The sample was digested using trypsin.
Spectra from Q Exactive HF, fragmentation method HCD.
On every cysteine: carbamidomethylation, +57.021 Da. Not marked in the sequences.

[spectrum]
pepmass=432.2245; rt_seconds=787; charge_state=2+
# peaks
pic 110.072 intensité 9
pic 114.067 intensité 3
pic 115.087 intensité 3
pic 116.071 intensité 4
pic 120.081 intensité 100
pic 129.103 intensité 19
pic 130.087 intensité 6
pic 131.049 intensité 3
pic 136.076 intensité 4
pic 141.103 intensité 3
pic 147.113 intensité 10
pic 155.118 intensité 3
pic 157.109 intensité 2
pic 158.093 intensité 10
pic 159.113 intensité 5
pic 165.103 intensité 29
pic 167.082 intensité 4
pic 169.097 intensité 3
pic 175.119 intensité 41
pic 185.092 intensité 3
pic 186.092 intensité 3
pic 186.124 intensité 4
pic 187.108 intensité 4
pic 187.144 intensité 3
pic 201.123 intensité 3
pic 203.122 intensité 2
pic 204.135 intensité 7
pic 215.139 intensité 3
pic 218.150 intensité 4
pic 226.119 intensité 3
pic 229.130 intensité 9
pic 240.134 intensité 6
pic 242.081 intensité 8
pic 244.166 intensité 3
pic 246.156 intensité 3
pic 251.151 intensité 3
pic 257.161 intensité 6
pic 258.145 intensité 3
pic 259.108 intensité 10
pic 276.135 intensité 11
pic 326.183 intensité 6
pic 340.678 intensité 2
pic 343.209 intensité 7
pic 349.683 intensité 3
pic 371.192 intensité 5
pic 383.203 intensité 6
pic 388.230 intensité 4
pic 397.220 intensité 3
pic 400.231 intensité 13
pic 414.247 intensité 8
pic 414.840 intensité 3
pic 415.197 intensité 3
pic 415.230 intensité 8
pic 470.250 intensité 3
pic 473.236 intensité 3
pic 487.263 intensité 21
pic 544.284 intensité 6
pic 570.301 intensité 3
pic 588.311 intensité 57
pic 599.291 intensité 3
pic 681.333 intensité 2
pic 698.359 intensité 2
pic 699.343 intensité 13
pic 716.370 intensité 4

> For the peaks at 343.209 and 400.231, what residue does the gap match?
The two peaks differ by 57.022; this matches glycine (G), residue mass 57.021.

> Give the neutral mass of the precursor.
862.434 Da, which is the difference m/z − 1.00728 multiplied by 2.

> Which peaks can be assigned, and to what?
- immonium F, 120.08
- internal PA-CO, 141.10
- y1-H2O+, 157.11
- y1-NH3+, 158.09
- internal PA, 169.10
- y1+, 175.12
- internal GPA, 226.12
- y2-NH3+, 229.13
- y2+, 246.16
- b2-NH3+, 259.11
- b2+, 276.14
- y3-NH3+, 326.18
- y3+, 343.21
- y7-H2O++, 349.68
- y4-NH3+, 383.20
- y4+, 400.23
- y5+, 487.26
- y6-H2O+, 570.30
- y6+, 588.31
- y7-H2O+, 698.36
- y7-NH3+, 699.34
- y7+, 716.37

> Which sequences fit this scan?
FQTSGPAR
Probability correct: 99%
Also possible: nothing close